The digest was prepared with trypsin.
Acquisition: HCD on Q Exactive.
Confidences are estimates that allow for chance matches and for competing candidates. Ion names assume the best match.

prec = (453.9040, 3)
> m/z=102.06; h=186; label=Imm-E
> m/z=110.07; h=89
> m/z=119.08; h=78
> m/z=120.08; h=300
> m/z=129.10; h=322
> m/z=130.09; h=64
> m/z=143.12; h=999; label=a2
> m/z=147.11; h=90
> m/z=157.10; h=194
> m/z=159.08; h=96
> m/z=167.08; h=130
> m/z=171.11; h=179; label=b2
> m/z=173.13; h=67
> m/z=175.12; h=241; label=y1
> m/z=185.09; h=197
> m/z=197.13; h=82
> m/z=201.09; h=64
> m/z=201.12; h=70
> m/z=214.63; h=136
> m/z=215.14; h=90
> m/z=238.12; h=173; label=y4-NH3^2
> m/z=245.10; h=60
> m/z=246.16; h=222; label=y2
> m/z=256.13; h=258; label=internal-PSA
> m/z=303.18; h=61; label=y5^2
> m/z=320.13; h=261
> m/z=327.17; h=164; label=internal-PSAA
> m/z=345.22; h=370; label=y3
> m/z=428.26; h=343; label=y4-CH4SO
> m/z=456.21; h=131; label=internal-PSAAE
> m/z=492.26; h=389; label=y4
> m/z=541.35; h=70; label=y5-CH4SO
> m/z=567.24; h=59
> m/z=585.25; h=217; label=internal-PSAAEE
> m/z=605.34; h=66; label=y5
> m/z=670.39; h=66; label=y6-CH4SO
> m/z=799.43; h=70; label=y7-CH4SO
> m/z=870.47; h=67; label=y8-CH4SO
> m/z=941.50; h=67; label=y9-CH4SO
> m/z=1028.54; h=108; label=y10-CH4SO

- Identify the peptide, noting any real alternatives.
  GIPSAAEEIM(+15.99)VAR, probability 0.99

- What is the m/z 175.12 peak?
  That's y1 at m/z 175.12, in other words the last residue (R), charge 1+.